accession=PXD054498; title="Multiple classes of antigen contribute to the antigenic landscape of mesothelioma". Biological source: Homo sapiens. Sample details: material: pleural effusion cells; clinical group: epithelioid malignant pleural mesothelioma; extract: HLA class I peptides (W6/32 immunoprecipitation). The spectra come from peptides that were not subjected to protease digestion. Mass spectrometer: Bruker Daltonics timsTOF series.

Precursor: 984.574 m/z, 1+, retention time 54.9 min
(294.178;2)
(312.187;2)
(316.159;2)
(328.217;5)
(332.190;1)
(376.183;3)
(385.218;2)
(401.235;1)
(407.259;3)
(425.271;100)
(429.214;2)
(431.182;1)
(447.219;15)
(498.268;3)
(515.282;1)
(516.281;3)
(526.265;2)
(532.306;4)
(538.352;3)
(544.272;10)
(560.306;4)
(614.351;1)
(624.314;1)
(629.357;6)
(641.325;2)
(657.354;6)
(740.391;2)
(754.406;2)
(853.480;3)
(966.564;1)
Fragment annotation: 328.217 y(3) +PVI; 425.271 y(4) +P; 538.352 y(5) +L; 332.190 b(3) +FAI; 447.219 b(4) +D; 560.306 b(5) +L; 657.354 b(6) +P; 754.406 b(7) +P; 853.480 b(8) +V; 407.259 y(4)-H2O; 429.214 b(4)-H2O; 532.306 a(5); 629.357 a(6); 966.564 p-H2O; 294.178 internal PPV
Assignment: FAIDLPPVI, 99%
Chemical formula: C49H77N9O12
Theoretical neutral mass: 983.5692 Da
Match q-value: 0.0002
Organism: Homo sapiens
Observed mass: 983.567 Da
Stretches of unproven order: F1-I3